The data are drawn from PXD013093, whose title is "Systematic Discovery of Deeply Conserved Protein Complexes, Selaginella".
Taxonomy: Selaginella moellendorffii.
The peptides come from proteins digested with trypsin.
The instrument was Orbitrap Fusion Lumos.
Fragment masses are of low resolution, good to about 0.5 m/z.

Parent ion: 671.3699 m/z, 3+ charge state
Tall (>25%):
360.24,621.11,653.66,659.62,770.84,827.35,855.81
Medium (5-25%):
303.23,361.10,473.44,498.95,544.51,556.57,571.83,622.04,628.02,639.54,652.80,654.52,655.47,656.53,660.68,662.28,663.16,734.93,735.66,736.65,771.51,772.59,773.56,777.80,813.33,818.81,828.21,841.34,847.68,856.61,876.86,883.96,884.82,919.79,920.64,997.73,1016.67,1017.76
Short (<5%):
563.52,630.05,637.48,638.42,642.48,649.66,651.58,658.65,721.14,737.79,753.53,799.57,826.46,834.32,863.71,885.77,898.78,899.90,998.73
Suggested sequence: VNRPAVVFIDEIDALGGAR
Confidence: almost certain, 99%
Elemental formula: C89H146N26O27
Monoisotopic mass: 2011.0851 Da
Explained intensity: 52%
Bond coverage: 9 of 18
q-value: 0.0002
Labelled peaks: 303.23: y3, 360.24: y4, 473.44: y5, 544.51: y6, 659.62: y7, 772.59: y8, 1016.67: y10, 637.48: b6, 498.95: b9(2+), 621.11: b11(2+), 734.93: b13(2+), 770.84: b14(2+), 827.35: b15(2+), 855.81: b16(2+), 919.79: b18(2+), 642.48: y7-NH3, 361.10: y4 13C, 660.68: y7 13C